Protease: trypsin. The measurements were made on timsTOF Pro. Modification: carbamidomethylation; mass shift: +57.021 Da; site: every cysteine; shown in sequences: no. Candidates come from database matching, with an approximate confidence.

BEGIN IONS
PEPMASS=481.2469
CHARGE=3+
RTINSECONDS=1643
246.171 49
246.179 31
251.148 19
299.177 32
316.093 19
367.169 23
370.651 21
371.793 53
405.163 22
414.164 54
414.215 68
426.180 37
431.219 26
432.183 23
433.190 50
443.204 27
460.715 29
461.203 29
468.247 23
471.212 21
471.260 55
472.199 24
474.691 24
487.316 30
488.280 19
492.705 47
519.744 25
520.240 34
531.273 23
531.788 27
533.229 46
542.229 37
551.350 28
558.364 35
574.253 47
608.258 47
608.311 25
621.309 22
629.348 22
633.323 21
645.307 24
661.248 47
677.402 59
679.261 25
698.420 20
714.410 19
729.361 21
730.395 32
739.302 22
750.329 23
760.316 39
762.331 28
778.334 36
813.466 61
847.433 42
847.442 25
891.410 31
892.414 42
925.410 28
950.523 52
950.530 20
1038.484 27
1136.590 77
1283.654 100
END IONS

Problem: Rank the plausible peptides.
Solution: SAFGEHHMSVLVK - 99%

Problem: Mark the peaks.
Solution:
246.179	y2
813.466	y7
950.523	y8
1136.590	y10
1283.654	y11
492.705	b9^2
542.229	b10^2
531.273	y9-H2O^2
633.323	y11-H2O^2
533.229	b10-H2O^2

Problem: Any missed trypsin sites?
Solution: Zero.

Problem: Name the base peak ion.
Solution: m/z 1283.654 = y11; the last 11 residues (FGEHHMSVLVK), charge 1+.

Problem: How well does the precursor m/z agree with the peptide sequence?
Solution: The calculated m/z comes out at 481.2467, for an error of +0.3 ppm.

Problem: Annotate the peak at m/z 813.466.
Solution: The peak at m/z 813.466 is assigned to y7, which represents the last 7 residues (HMSVLVK), charge 1+.